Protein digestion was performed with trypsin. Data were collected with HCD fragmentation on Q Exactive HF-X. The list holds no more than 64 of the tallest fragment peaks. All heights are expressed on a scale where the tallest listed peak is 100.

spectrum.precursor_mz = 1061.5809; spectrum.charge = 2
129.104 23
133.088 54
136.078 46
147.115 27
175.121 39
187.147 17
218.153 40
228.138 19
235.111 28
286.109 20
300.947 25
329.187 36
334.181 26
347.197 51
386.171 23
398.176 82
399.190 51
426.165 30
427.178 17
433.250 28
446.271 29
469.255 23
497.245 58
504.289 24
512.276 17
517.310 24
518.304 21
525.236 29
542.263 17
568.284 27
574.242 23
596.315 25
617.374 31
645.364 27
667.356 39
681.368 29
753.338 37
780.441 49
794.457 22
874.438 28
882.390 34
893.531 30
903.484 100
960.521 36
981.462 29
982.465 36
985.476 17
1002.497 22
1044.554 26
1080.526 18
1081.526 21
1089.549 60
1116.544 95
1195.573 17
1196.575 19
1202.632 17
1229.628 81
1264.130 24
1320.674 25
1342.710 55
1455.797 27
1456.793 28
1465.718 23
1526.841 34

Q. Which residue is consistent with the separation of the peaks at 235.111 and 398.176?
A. Gap 163.065: tyrosine (Y), residue mass 163.063.

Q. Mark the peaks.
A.
| m/z | ion |
|---|---|
| 1116.544 | y10+ |
| 398.176 | b3+ |
| 1229.628 | y11+ |
| 497.245 | b4+ |
| 1342.710 | y12+ |
| 347.197 | y3+ |
| 780.441 | b7+ |
| 136.078 | imm(Y) |
| 218.153 | y2+ |
| 667.356 | b6+ |
| 329.187 | y3-H2O+ |
| 1526.841 | y14+ |
| 893.531 | b8+ |
| 446.271 | y4+ |
| 874.438 | y8+ |
| 1456.793 | y13+ isotope |
| 235.111 | b2+ |
| 433.250 | internal AYVV |
| 1455.797 | y13+ |
| 645.364 | y6+ |
| 147.115 | y1+ |
| 334.181 | internal AYV |
| 596.315 | b5+ |
| 517.310 | y5+ |
| 129.104 | y1-H2O+ |
| 1002.497 | y9+ |
| 228.138 | internal LN |
| 985.476 | y9-NH3+ |

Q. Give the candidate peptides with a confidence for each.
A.
1. YAYVVALLLNQNDQAVEAK: 0.99

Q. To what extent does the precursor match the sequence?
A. Theory gives m/z 1061.5626; the error is then +17.3 ppm.

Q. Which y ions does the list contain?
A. y1, y2, y3, y4, y5, y6, y8, y9, y10, y11, y12, y13 and y14.

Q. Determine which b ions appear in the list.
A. b2, b3, b4, b5, b6, b7 and b8.